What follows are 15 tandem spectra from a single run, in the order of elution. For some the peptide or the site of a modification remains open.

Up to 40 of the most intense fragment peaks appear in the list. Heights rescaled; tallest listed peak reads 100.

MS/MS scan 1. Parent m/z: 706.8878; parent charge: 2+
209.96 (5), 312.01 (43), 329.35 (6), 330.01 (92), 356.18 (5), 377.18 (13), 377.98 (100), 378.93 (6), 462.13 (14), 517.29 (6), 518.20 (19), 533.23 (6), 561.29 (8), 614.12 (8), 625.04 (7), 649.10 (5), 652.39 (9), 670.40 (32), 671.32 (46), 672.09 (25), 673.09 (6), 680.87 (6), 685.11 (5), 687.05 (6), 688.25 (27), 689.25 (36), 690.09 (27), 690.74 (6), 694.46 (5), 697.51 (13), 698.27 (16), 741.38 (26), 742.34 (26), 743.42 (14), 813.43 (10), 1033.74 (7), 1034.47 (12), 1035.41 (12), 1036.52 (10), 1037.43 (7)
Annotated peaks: {"y6": 671.32, "y8 +AA": 813.43, "b9": 670.40, "b10 +A": 741.38, "y3-H2O": 356.18, "b9-H2O": 652.39, "precursor-H2O^2+": 697.51}
Suggested sequence: TAAAAAAAAAPLSQAR selected as M+1 (prob. 50%); another sequence or form (prob. 50%)
Precursor neutral mass: 1411.761 Da (M+1 peak)

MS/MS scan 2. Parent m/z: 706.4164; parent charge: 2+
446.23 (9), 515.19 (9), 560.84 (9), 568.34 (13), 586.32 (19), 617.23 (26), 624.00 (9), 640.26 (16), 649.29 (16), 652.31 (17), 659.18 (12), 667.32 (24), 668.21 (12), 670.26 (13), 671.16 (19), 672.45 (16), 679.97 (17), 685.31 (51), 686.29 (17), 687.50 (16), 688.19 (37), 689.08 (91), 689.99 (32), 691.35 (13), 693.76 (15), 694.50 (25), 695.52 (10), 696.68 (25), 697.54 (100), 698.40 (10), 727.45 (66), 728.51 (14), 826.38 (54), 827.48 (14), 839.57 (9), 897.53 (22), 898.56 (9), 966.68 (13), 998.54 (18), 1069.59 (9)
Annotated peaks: {"y4": 446.23, "y7 +PAI": 727.45, "y8 +V": 826.38, "y9 +A": 897.53, "y10 +T": 998.54, "y11 +A": 1069.59, "b6": 515.19, "b7 +A": 586.32, "b8 +V": 685.31, "b7-H2O": 568.34, "b8-H2O": 667.32, "precursor-H2O^2+": 697.54, "b8-H2O isotope": 668.21, "b8 isotope": 686.29, "y7 isotope": 728.51, "y8 isotope": 827.48, "y9 isotope": 898.56}
Suggested sequence: SALAATAVPAIVTAR (prob. 90%)
Monoisotopic mass: 1410.8195 Da; Precursor mass error: -0.9 ppm; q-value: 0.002; Precursor neutral mass: 1410.818 Da; Residues whose order the peaks leave open: S1-A4, P9-I11, V12-R15

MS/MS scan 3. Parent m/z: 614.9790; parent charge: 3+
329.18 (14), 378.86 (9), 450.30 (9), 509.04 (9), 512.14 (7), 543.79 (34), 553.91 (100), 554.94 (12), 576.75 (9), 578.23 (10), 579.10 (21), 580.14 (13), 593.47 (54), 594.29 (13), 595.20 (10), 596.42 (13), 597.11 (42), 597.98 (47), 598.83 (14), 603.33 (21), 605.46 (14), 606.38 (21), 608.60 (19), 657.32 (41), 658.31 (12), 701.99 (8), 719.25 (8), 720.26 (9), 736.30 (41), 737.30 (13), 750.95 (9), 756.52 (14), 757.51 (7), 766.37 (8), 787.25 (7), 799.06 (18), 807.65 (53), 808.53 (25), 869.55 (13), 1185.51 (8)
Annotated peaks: {"y7": 657.32, "y7^2+": 329.18, "y8^2+ +V": 378.86, "y12^2+": 553.91, "b6": 736.30, "b10^2+": 543.79, "b11 +V": 1185.51, "b11^2+": 593.47, "b6-NH3": 719.25, "y7 isotope": 658.31, "b6 isotope": 737.30}
Suggested sequence: C[+57.0215]GINYQPPGVVPGGDLAK selected as M+1 (prob. 60%); another sequence or form (prob. 40%)
Precursor neutral mass: 1841.915 Da (M+1 peak)

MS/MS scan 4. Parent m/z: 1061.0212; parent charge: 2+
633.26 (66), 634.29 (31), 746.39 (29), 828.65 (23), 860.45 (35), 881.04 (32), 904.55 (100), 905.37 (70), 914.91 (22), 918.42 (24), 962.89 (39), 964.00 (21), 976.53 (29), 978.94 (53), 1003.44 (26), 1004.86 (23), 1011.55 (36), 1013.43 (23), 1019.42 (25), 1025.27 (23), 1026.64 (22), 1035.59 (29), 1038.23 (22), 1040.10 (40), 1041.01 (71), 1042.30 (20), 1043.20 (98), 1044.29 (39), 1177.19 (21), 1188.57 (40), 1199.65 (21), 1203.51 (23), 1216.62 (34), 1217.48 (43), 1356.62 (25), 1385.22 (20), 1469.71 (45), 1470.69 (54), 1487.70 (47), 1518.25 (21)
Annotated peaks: {"y6": 633.26, "y7 +I": 746.39, "y9 +GT": 904.55, "y10 +V": 1003.44, "b8": 918.42, "b11 +AQV": 1216.62, "b14 +GTI": 1487.70, "b11-NH3": 1199.65, "b13-H2O": 1356.62, "b14-H2O": 1469.71, "b14-NH3": 1470.69, "y6 isotope": 634.29, "y9 isotope": 905.37}
Suggested sequence: MINTSEEIAQVGTISANGER selected as M+1 (prob. 90%)
Monoisotopic mass: 2119.0215 Da; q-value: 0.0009; Precursor neutral mass: 2120.028 Da (M+1 peak); Residues whose order the peaks leave open: M1-I8, A9-Q10, G12-T13, S15-R20

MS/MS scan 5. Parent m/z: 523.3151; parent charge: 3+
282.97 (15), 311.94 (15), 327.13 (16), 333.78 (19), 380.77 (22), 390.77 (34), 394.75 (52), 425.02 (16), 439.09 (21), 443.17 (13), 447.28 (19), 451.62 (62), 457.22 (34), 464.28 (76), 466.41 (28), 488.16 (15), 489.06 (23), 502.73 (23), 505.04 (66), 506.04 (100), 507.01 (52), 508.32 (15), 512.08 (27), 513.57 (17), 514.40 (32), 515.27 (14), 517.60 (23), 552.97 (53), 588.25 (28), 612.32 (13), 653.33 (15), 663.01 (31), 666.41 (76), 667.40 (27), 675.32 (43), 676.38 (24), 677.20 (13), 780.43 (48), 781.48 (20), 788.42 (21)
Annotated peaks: {"y6": 666.41, "y6^2+": 333.78, "y7 +N": 780.43, "y7^2+": 390.77, "y8^2+ +I": 447.28, "y10^2+ +PN": 552.97, "b5": 464.28, "b7 +PN": 675.32, "b8 +I": 788.42, "b8^2+": 394.75, "b9^2+ +N": 451.62, "b13^2+": 663.01, "precursor-H2O^3+": 517.60, "y6 isotope": 667.40, "b7 isotope": 676.38, "y7 isotope": 781.48}
Suggested sequence: HGGVIPNINPVLLPK (prob. 45%); HGGVLPNINPVLLPK (prob. 45%); another sequence or form (prob. 10%)
Precursor neutral mass: 1566.923 Da

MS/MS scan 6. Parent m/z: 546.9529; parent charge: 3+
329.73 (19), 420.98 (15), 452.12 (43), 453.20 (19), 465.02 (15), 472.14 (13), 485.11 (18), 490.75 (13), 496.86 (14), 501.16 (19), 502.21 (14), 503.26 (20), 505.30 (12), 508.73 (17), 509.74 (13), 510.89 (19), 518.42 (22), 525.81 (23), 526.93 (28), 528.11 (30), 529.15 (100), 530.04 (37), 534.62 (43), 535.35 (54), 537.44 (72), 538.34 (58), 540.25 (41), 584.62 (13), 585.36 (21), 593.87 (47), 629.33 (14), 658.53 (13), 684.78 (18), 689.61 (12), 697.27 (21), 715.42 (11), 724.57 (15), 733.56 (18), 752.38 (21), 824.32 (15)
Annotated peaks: {"y4": 452.12, "y8": 824.32, "y14^2+": 733.56, "b5": 501.16, "b7 +TI": 715.42, "b10^2+ +VDS": 508.73, "b11^2+ +G": 537.44, "b12^2+ +I": 593.87}
Suggested sequence: ATNTLTIVDSGIGM[+15.9949]TK selected as M+1 (prob. 90%)
Monoisotopic mass: 1636.8342 Da; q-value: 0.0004; Precursor neutral mass: 1637.837 Da (M+1 peak); Residues whose order the peaks leave open: A1-T2, N3-L5, T6-I7, D9-S10, G13-K16

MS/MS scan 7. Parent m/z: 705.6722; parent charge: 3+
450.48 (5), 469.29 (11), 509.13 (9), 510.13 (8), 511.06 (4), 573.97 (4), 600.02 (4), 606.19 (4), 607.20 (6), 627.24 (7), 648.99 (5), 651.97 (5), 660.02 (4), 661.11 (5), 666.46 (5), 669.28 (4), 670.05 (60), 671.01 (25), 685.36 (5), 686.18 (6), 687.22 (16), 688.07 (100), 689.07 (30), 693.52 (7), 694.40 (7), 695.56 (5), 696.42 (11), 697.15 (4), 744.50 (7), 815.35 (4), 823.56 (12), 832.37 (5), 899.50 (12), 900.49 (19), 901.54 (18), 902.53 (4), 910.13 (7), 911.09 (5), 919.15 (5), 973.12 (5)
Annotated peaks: {"y4": 469.29, "y6 +GT": 627.24, "y17^2+": 919.15, "b11^2+": 666.46, "b13^2+ +GV": 744.50, "b15^2+ +GT": 823.56, "y13-H2O^2+": 688.07}
Suggested sequence: NYMNAQYFGEIGVGTPPQK selected as M+1 (prob. 50%); another sequence or form (prob. 50%)
Precursor neutral mass: 2113.995 Da (M+1 peak)

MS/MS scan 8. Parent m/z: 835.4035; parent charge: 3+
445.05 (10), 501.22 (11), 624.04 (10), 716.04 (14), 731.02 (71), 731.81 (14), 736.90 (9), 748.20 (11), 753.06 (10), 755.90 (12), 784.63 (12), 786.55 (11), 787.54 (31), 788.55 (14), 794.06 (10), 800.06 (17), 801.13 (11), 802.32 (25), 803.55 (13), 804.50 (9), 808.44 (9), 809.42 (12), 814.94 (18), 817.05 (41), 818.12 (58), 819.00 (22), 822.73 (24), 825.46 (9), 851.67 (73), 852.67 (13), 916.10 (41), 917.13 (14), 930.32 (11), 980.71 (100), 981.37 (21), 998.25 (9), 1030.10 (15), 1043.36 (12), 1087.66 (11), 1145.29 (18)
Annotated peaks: {"y4": 501.22, "y12^2+": 731.02, "y13^2+ +I": 787.54, "y15^2+ +GA": 851.67, "y16^2+ +E": 916.10, "y17^2+ +E": 980.71, "y18^2+ +V": 1030.10, "y19^2+ +D": 1087.66, "y20^2+ +D": 1145.29, "b4": 445.05, "b7 +VEE": 802.32, "b9 +GA": 930.32, "b10 +I": 1043.36, "b15-H2O^2+": 800.06}
Suggested sequence: VDDDVEEGAIPSYLLDRDPTQR selected as M+1 (prob. 90%)
Monoisotopic mass: 2502.1874 Da; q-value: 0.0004; Precursor neutral mass: 2503.189 Da (M+1 peak); Residues whose order the peaks leave open: V1-D2, G8-A9, P11-D18, P19-R22

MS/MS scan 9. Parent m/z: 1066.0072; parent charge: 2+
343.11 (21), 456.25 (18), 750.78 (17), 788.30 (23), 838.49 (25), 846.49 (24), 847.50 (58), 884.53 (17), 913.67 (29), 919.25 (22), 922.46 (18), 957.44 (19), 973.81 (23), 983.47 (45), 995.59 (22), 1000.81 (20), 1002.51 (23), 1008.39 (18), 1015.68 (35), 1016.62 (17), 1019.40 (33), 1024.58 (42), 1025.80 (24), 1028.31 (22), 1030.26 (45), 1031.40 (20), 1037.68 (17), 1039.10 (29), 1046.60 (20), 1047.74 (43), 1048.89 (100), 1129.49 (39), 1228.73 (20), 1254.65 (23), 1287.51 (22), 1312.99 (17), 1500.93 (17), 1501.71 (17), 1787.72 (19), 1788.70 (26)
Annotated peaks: {"y3 +PAR": 343.11, "y4 +I": 456.25, "y9": 957.44, "y11 +GD": 1129.49, "y12 +V": 1228.73, "y18^2+": 1030.26, "b16": 1787.72, "b8-H2O": 983.47, "b16 isotope": 1788.70}
Suggested sequence: AM[+15.9949]LDEYYVGDIDTATIPAR selected as M+1 (prob. 85%); another sequence or form (prob. 15%)
Monoisotopic mass: 2128.9987 Da; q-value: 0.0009; Precursor neutral mass: 2130.000 Da (M+1 peak); Residues whose order the peaks leave open: M2-Y7, G9-D10, I11-T15, P17-R19

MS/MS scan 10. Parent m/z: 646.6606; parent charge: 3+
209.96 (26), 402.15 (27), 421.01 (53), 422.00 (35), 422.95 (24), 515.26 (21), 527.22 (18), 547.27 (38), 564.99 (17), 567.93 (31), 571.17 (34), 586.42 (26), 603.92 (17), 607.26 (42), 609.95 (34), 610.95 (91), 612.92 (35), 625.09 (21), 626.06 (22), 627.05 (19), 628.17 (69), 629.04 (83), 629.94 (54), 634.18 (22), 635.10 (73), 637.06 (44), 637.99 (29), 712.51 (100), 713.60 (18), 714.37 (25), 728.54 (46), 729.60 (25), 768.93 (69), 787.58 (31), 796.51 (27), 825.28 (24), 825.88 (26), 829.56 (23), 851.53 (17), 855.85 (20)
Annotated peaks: {"y3 +LNR": 402.15, "y4 +L": 515.26, "y5 +A": 586.42, "y6 +Q": 714.37, "y15^2+": 796.51, "b12^2+": 612.92, "b14^2+ +QA": 712.51, "b15^2+ +L": 768.93, "b16^2+ +L": 825.88, "y16-H2O^2+": 851.53, "b12-H2O^2+": 603.92}
Suggested sequence: FAQFGSDLDAATQALLNR (prob. 90%)
Monoisotopic mass: 1936.9643 Da; Precursor mass error: -2.2 ppm; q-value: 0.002; Precursor neutral mass: 1936.960 Da; Residues whose order the peaks leave open: F1-Q3, F4-T12, N17-R18

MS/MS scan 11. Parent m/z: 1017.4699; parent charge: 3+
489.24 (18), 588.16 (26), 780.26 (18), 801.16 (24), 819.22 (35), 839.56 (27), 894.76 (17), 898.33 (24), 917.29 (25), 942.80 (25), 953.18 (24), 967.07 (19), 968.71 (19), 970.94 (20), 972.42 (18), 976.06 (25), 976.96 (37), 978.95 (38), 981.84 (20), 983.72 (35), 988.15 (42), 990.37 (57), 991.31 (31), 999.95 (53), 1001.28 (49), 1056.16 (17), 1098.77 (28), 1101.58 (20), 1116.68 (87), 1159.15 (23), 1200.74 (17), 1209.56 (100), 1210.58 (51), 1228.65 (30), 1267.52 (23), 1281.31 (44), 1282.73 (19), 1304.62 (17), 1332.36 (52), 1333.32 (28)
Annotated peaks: {"y5": 489.24, "y6 +V": 588.16, "y8 +YF": 898.33, "y11 +PTL": 1209.56, "y20^2+": 1116.68, "b8": 819.22, "b16^2+": 839.56, "b24^2+": 1332.36, "b8-H2O": 801.16, "y23^2+ or b23^2+": 1281.31, "y11 isotope": 1210.58}
Suggested sequence: MDATAN[+0.9840]DVPSEFDVQGYPTLYFVTPSGK (prob. 45%); another sequence or form (prob. 55%)
Precursor neutral mass: 3049.388 Da

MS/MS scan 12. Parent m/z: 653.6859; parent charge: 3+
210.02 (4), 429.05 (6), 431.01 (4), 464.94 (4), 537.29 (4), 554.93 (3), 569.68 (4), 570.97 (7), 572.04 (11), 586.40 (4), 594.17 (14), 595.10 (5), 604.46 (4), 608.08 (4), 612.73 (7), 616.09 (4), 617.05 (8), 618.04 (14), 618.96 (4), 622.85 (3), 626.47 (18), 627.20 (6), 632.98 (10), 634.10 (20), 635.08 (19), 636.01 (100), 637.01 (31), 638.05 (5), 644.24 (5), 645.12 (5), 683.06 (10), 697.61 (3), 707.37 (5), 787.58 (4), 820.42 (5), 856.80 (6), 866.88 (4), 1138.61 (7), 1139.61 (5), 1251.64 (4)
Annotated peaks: {"y4": 537.29, "y5 +G": 594.17, "y6 +I": 707.37, "y7 +L": 820.42, "y14^2+": 787.58, "b11": 1138.61, "b12 +L": 1251.64, "b12^2+": 626.47, "b13^2+ +I": 683.06, "y5 isotope": 595.10, "b11 isotope": 1139.61}
Suggested sequence: IDGVEALNNVLLIGM[+15.9949]TNR selected as M+1 (prob. 90%)
Monoisotopic mass: 1957.0303 Da; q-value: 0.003; Precursor neutral mass: 1958.036 Da (M+1 peak); Residues whose order the peaks leave open: I1-V4, E5-L11, M15-R18

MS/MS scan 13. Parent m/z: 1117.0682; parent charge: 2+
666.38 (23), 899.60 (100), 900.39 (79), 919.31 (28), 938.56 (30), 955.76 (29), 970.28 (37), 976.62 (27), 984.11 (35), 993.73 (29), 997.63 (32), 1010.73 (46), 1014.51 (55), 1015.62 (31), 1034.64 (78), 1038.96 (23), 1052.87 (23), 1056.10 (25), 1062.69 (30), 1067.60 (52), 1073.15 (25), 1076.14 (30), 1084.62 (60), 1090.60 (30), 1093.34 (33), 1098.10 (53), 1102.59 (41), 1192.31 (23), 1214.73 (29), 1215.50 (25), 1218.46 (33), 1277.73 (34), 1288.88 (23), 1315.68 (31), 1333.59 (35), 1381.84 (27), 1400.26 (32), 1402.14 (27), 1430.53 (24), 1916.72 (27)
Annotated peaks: {"y9": 899.60, "y10 +D": 1014.51, "y12 +SL": 1214.73, "y13 +T": 1315.68, "b11": 1218.46, "b12 +D": 1333.59, "b13 +P": 1430.53, "y19-H2O^2+": 993.73, "y10 isotope": 1015.62}
Suggested sequence: LDELGEM[+15.9949]ITSLDPGDSIVIAK selected as M+1 (prob. 85%); another sequence or form (prob. 15%)
Monoisotopic mass: 2231.1243 Da; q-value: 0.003; Precursor neutral mass: 2232.122 Da (M+1 peak); Residues whose order the peaks leave open: L1-I8, S10-L11, G14-K21

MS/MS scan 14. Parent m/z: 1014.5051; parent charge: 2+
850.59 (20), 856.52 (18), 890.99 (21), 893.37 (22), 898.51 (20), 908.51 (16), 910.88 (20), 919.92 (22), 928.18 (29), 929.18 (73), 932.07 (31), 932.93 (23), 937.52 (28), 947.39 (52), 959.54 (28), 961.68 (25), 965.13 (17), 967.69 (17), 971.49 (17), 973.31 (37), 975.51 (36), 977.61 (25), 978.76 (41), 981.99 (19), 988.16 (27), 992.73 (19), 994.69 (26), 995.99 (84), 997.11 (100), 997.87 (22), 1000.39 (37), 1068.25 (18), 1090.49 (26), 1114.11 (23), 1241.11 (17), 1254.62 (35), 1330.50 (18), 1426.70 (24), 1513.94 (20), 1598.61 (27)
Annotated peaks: {"y9": 961.68, "y10 +E": 1090.49, "y18^2+": 929.18, "y19^2+ +V": 978.76, "b10": 937.52}
Suggested sequence: AVAGDTSGDYESM[+15.9949]LLALLGK selected as M+1 (prob. 55%); another sequence or form (prob. 45%)
Precursor neutral mass: 2026.996 Da (M+1 peak)

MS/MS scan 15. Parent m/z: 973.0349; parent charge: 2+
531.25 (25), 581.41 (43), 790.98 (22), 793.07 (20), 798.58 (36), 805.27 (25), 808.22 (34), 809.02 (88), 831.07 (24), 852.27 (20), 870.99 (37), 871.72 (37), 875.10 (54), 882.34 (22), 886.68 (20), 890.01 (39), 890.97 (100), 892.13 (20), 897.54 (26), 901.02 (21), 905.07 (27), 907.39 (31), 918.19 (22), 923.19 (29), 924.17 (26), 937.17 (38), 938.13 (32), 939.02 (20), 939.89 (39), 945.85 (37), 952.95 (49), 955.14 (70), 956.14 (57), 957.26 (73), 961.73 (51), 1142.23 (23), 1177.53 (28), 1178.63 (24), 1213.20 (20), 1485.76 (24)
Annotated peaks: {"y6": 531.25, "y9 +LEL": 886.68, "b14": 1485.76}
Suggested sequence: AVLEYLAAEVLELAGNAAK (prob. 30%); another sequence or form (prob. 70%)
Precursor neutral mass: 1944.055 Da

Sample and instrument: Protein cleavage by trypsin. The data were collected using CID fragmentation. Expect fragment mass errors of up to 0.5 m/z.